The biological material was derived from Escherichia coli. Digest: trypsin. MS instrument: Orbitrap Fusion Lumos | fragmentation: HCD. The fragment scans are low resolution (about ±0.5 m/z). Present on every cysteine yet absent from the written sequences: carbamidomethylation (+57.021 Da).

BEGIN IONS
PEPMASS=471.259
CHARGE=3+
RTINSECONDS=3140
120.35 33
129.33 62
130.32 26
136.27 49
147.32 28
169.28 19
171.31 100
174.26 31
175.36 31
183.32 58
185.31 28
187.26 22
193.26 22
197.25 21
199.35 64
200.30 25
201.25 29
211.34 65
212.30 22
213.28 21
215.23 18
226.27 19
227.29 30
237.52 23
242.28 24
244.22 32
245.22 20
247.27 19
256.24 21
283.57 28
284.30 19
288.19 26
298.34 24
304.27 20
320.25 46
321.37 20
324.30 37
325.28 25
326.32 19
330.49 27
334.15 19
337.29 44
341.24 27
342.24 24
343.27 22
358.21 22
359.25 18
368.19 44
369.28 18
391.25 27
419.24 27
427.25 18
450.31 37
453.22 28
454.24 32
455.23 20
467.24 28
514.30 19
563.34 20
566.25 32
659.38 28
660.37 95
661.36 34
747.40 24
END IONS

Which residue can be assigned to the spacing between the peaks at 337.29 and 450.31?
The interval measures 113.02 and matches leucine or isoleucine (L/I), residue mass 113.08.

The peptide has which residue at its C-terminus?
K, that is, lysine.

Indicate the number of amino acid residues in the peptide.
Number of residues: 12.

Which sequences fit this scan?
VVGYM(+15.99)VSPLLW(+3.99)K
Confidence in the match: very likely, 90%

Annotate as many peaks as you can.
136.27 is Y immonium | 147.32 is y1 | 171.31 is a2 | 199.35 is b2 | 256.24 is b3 | 324.30 is b6-H2O^2 | 337.29 is y2 | 419.24 is b4 | 450.31 is y3 | 563.34 is y4 | 566.25 is b5 | 660.37 is y5 | 661.36 is y5 iso1 | 747.40 is y6